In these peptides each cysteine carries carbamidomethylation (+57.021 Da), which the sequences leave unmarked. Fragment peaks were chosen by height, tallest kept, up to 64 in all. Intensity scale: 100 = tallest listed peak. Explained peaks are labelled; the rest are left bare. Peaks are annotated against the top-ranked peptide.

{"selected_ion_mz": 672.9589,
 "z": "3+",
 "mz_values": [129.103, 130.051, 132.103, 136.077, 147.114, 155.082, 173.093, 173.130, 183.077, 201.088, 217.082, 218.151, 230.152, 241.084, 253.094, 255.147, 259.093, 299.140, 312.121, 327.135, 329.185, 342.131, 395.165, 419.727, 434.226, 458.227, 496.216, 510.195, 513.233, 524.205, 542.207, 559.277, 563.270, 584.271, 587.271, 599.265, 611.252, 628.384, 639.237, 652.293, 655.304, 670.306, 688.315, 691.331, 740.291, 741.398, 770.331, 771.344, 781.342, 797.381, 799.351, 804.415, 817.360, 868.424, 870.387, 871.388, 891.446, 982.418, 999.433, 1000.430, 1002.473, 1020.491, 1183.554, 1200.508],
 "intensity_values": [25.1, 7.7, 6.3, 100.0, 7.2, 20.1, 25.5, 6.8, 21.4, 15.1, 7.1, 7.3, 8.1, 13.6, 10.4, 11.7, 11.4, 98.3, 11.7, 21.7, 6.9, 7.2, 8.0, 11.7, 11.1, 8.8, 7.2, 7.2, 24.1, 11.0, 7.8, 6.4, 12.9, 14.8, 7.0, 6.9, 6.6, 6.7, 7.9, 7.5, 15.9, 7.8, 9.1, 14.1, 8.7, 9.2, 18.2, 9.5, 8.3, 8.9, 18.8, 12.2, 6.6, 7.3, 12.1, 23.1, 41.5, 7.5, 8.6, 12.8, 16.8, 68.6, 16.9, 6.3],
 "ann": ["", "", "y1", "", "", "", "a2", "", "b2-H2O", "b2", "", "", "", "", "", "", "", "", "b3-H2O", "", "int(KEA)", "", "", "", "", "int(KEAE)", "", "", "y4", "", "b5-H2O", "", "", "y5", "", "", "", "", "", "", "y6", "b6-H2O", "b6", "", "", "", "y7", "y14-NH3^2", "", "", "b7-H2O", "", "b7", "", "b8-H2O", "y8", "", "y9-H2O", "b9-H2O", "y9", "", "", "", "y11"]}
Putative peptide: EAEETKEAEETDAAHDEL (confident)
PTMs: none | Formula: C81H125N21O39 | Mass error: +5.2 ppm | Share of listed intensity explained: 30% | Bonds covered: 10 of 17 | Measured neutral mass: 2015.855 Da

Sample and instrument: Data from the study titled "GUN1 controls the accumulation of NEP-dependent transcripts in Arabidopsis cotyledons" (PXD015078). Organism: Arabidopsis thaliana. The sample: strain: Col-0; genotype: wild type; material: seedlings (cotyledons); treatment: lincomycin; time: 6 days after sowing; extract: soluble protein fraction. Proteolysis was carried out with trypsin. These spectra were measured on Q Exactive.